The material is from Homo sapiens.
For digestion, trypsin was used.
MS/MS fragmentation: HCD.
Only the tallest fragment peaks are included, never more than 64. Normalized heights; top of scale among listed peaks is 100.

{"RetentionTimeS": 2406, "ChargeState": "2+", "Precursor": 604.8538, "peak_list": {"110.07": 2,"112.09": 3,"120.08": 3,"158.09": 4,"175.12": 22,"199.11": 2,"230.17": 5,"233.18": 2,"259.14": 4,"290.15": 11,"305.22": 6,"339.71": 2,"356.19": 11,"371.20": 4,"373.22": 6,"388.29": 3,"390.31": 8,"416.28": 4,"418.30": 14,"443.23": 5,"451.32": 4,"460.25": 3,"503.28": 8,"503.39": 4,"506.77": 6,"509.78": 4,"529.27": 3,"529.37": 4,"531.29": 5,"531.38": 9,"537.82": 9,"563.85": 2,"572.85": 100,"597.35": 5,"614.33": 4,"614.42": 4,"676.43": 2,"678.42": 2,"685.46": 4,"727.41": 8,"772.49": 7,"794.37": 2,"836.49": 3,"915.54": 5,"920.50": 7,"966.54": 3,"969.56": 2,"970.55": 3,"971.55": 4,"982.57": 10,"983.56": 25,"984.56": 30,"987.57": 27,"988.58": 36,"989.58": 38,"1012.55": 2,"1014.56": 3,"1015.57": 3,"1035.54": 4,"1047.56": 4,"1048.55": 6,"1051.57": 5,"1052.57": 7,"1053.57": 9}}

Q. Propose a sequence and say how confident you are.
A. [+304.2071]-LLM[+15.9949]ASPTR (prob. 0.99)

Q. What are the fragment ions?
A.
572.85 → p-CH4SO++
175.12 → y1
418.30 → b1
356.19 → y3-NH3
531.38 → b2
390.31 → a1
727.41 → y7-CH4SO
772.49 → b5-CH4SO
373.22 → y3
305.22 → cleaved tag
443.23 → y4-NH3
915.54 → b6-H2O
531.29 → y5
614.33 → y6-CH4SO
685.46 → b4-CH4SO
614.42 → b3-CH4SO
503.39 → a2
259.14 → y2-NH3
158.09 → y1-NH3
460.25 → y4
112.09 → imm R-NH3
836.49 → b5
678.42 → b3

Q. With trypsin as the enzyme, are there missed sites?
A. None.

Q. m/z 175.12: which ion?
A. m/z 175.12 is labelled y1, which refers to the last residue (R), charge 1+.

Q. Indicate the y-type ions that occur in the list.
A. y1, y3, y4 and y5.

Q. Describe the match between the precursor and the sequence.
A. Computed m/z 604.8532, giving +0.9 ppm error.